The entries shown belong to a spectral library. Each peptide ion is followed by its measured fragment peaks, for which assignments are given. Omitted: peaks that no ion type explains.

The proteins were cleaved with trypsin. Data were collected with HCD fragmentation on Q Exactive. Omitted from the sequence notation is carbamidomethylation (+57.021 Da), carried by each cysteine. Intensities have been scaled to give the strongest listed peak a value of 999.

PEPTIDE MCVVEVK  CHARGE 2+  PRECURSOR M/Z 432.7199
(72.081, 172) V immonium;
(84.081, 83) K-NH3 immonium;
(104.053, 999) M immonium;
(129.102, 158) y1-H2O;
(130.086, 94) y1-NH3;
(133.043, 47) C(cam) immonium;
(147.113, 198) y1;
(171.149, 31) int VV-CO;
(199.144, 85) int VV;
(228.171, 27) y2-H2O;
(229.118, 62) int VE;
(232.111, 81) int CV-CO;
(246.181, 237) y2;
(260.106, 98) int CV;
(264.083, 55) a2;
(292.078, 156) b2;
(328.186, 121) int VVE;
(357.213, 82) y3-H2O;
(359.174, 54) int CVV;
(367.199, 25) y6^2;
(375.224, 70) y3;
(391.146, 25) b3;
(474.292, 112) y4;
(488.217, 62) int CVVE;
(573.360, 159) y5;
(733.392, 131) y6
Match probability: 99%

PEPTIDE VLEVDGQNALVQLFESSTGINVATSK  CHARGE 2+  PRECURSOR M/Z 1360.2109
(213.159, 653) b2;
(214.118, 145) int NV;
(234.145, 334) y2;
(243.134, 258) int LE;
(285.155, 264) int GIN;
(301.114, 260) int DGQ;
(335.192, 498) y3;
(342.202, 712) b3;
(371.167, 136) int GQNA;
(398.240, 324) int NALV;
(406.228, 682) y4;
(505.298, 341) y5;
(619.341, 999) y6;
(789.445, 361) y8;
(890.495, 319) y9;
(908.448, 135) b9-H2O;
(909.438, 267) b9-NH3;
(926.459, 458) b9;
(977.524, 410) y10;
(1064.558, 562) y11;
(1193.604, 313) y12;
(1194.600, 400) y12 13C;
(1340.677, 567) y13;
(1341.672, 784) y13 13C;
(1453.745, 372) y14;
(1454.758, 622) y14 13C;
(1564.799, 266) y15-NH3;
(1581.803, 441) y15;
(1680.865, 362) y16
Match probability: 99%